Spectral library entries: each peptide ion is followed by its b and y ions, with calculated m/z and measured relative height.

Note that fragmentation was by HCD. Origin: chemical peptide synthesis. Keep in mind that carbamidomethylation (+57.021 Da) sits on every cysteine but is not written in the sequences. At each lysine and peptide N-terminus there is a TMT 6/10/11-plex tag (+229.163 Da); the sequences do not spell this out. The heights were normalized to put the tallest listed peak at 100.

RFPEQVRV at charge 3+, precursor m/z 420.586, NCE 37
• 118.086	7% [y_1+]
• 193.639	88% [b_1++]
• 267.173	11% [b_2++]
• 274.187	37% [y_2+]
• 315.700	5% [b_3++]
• 364.208	12% [y_6++]
• 373.256	30% [y_3+]
• 380.221	82% [b_4++]
• 386.271	13% [b_1+]
• 444.250	100% [b_5++]
• 493.785	35% [b_6++]
• 501.314	62% [y_4+]
• 630.357	37% [y_5+]
• 727.410	35% [y_6+]
• 759.435	6% [b_4+]
• 874.478	11% [y_7+]
• 887.494	7% [b_5+]
• 986.562	1% [b_6+]

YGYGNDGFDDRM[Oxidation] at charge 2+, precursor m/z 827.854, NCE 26
• 166.053	5% [y_1+]
• 322.154	26% [y_2+]
• 393.234	15% [b_1+]
• 437.181	55% [y_3+]
• 450.255	7% [b_2+]
• 552.208	2% [y_4+]
• 613.318	10% [b_3+]
• 670.340	5% [b_4+]
• 745.331	28% [b_11++]
• 756.298	60% [y_6+]
• 784.383	8% [b_5+]
• 871.325	3% [y_7+]
• 899.410	100% [b_6+]
• 956.431	4% [b_7+]
• 1042.389	6% [y_9+]
• 1103.500	7% [b_8+]
• 1205.453	2% [y_10+]
• 1218.526	80% [b_9+]
• 1262.474	12% [y_11+]
• 1333.553	37% [b_10+]

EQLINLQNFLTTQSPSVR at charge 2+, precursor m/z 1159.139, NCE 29
• 175.119	40% [y_1+]
• 359.213	40% [b_1+]
• 458.272	40% [y_4+]
• 487.271	80% [b_2+]
• 545.304	40% [y_5+]
• 600.355	100% [b_3+]
• 713.440	100% [b_4+]
• 774.410	40% [y_7+]
• 827.482	80% [b_5+]
• 875.458	40% [y_8+]
• 940.567	60% [b_6+]
• 988.542	20% [y_9+]
• 1068.625	40% [b_7+]
• 1135.611	20% [y_10+]
• 1182.668	20% [b_8+]
• 1249.654	40% [y_11+]
• 1329.736	40% [b_9+]
• 1377.712	60% [y_12+]
• 1442.820	40% [b_10+]
• 1490.796	40% [y_13+]
• 1604.839	100% [y_14+]
• 1717.923	40% [y_15+]
• 1831.007	20% [y_16+]

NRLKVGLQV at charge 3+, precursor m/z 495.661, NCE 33
• 118.086	56% [y_1+]
• 246.145	50% [y_2+]
• 250.661	56% [b_2++]
• 344.213	19% [b_1+]
• 485.832	31% [b_4++]
• 515.319	12% [y_5+]
• 563.877	50% [b_6++]
• 571.385	19% [y_8++]
• 620.419	100% [b_7++]
• 684.448	81% [b_8++]

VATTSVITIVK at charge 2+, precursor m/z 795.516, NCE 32
• 329.239	84% [b_1+]
• 376.276	100% [y_1+]
• 400.276	52% [b_2+]
• 475.344	70% [y_2+]
• 501.323	42% [b_3+]
• 588.428	35% [y_3+]
• 602.371	31% [b_4+]
• 689.476	57% [y_4+]
• 788.472	66% [b_6+]
• 802.560	62% [y_5+]
• 901.556	63% [b_7+]
• 988.660	34% [y_7+]
• 1002.603	42% [b_8+]
• 1089.708	27% [y_8+]
• 1115.687	17% [b_9+]
• 1190.756	34% [y_9+]
• 1214.756	28% [b_10+]
• 1261.793	57% [y_10+]

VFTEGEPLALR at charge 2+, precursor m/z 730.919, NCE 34
• 175.119	78% [y_1+]
• 288.203	7% [y_2+]
• 329.239	100% [b_1+]
• 359.240	7% [y_3+]
• 472.324	1% [y_4+]
• 476.307	31% [b_2+]
• 569.377	82% [y_5+]
• 577.355	14% [b_3+]
• 698.420	2% [y_6+]
• 706.397	22% [b_4+]
• 755.441	27% [y_7+]
• 763.419	12% [b_5+]
• 884.484	7% [y_8+]
• 892.461	56% [b_6+]
• 985.531	14% [y_9+]
• 989.514	3% [b_7+]
• 1102.598	7% [b_8+]
• 1132.600	35% [y_10+]
• 1173.635	9% [b_9+]
• 1286.719	7% [b_10+]

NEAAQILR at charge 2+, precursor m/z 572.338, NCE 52
• 175.119	87% [y_1+]
• 288.203	16% [y_2+]
• 344.213	36% [b_1+]
• 401.287	6% [y_3+]
• 473.256	92% [b_2+]
• 544.293	100% [b_3+]
• 600.383	4% [y_5+]
• 615.330	56% [b_4+]
• 671.420	8% [y_6+]
• 743.389	23% [b_5+]

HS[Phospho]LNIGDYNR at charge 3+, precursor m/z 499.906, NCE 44
• 175.119	76% [y_1+]
• 184.118	30% [b_1++]
• 267.617	13% [b_2++]
• 289.162	15% [y_2+]
• 324.159	2% [b_3++]
• 367.229	53% [b_1+]
• 381.181	4% [b_4++]
• 452.225	100% [y_3+]
• 534.227	3% [b_2+]
• 567.252	18% [y_4+]
• 624.274	74% [y_5+]
• 737.358	12% [y_6+]
• 761.354	2% [b_4+]
• 851.401	4% [y_7+]